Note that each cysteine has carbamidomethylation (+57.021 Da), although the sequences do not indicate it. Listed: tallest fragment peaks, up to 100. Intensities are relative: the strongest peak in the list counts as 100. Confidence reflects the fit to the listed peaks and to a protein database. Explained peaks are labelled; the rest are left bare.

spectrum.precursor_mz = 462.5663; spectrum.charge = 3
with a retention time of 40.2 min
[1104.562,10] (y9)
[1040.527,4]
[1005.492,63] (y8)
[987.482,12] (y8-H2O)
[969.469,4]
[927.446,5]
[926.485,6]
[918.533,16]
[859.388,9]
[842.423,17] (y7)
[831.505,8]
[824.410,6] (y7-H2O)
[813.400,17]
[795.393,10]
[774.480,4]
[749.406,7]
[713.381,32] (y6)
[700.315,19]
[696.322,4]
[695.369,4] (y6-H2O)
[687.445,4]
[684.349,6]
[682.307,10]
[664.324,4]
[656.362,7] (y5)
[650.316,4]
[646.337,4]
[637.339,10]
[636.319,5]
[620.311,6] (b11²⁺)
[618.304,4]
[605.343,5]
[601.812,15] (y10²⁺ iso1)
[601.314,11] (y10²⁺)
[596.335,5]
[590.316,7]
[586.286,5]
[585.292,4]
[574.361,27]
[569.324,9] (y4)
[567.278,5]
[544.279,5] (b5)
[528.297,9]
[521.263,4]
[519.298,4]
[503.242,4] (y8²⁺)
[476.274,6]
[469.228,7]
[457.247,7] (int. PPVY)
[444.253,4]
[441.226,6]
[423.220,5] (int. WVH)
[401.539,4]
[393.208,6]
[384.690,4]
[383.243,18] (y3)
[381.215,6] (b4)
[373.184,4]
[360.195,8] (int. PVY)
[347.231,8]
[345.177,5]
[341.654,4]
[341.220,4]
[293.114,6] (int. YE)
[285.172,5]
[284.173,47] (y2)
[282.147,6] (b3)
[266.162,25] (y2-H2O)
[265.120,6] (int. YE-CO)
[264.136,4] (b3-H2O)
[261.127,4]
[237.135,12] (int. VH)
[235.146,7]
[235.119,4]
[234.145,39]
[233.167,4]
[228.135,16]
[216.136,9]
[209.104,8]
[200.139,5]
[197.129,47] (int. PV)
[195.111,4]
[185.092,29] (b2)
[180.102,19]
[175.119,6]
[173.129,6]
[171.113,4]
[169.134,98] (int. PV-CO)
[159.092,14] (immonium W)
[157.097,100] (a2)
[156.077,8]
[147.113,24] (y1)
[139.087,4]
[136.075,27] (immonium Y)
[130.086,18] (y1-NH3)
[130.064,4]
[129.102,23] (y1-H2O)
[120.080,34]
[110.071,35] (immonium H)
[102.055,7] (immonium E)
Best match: SPPVYEGSWVHK
How sure: very strong, 99%
Could also be: none close
PTMs: none
Molecular formula: C65H92N16O18
Calculated mass: 1384.6776 Da
Explained intensity: 61%
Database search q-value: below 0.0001
From protein: Phospholipase (TGME49_306330, S8EYN1)
Position in protein: 91-102
Neutral mass: 1384.677 Da
Stretches of unproven order: S1-P2
Likely co-fragmented peptide: LM[Oxidation]AHSGSLLNLSK/3 at m/z 462.92, with 234.145 -> y2, 261.127 -> b2, 347.231 -> y3, 469.228 -> b4, 574.361 -> y5, 687.445 -> y6, 700.315 -> b7, 774.480 -> y7, 813.400 -> b8, 831.505 -> y8, 918.533 -> y9, 926.485 -> b9, 1040.527 -> b10

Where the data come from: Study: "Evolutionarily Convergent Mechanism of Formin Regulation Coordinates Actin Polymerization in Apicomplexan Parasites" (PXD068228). This sample is of Toxoplasma gondii ME49 origin. The peptides come from proteins digested with trypsin. Which instrument? Orbitrap Eclipse.